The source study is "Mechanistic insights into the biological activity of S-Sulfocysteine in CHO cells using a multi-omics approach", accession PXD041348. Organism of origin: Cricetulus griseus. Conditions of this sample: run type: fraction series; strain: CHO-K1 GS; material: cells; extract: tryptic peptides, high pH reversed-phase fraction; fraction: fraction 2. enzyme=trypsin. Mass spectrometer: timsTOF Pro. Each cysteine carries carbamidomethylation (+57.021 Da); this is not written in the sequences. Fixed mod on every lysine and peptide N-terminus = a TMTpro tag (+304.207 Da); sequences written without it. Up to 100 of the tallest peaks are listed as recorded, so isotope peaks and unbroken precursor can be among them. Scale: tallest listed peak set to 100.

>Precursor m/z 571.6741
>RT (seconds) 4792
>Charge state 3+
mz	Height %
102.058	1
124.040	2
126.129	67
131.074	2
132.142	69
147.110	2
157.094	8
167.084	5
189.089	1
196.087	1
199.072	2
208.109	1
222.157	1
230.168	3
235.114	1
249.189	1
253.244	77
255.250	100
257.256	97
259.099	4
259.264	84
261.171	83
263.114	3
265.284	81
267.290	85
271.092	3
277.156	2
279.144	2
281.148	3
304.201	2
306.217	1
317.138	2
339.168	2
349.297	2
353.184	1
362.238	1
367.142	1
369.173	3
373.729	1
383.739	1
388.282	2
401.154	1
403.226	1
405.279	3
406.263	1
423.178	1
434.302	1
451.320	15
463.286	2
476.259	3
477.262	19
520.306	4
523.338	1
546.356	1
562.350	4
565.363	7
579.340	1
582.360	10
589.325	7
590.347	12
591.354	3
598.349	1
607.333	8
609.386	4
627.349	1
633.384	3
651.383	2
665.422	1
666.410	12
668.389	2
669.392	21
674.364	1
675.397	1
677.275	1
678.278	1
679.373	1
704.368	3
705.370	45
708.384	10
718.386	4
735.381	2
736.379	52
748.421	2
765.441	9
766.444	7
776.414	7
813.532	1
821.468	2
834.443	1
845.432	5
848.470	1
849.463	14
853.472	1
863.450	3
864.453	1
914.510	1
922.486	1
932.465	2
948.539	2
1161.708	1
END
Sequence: TGGSEIVVTNK (probable, 90%)
Mods: only the fixed ones | Monoisotopic mass: 1711.9965 Da | Explained intensity: 24% | Bonds covered: 10 of 10 | Residues the ladder does not order: none
Identified fragments: {"126.13": "tag reporter", "132.14": "tag reporter", "406.26": "b1", "451.32": "y1", "463.29": "b2", "520.31": "b3", "565.36": "y2", "579.34": "a4", "589.33": "b4-18", "607.33": "b4", "666.41": "y3", "708.38": "a5", "736.38": "b5", "821.47": "a6", "849.46": "b6", "948.54": "b7"}
Apparently also in the isolation window: GDLDASSPSMK, charge 3, m/z 572.64; its peaks: b2 477.26, y2 582.36, b3 590.35, y3 669.39, b4 705.37, y4 766.44, b5 776.41, y5 853.47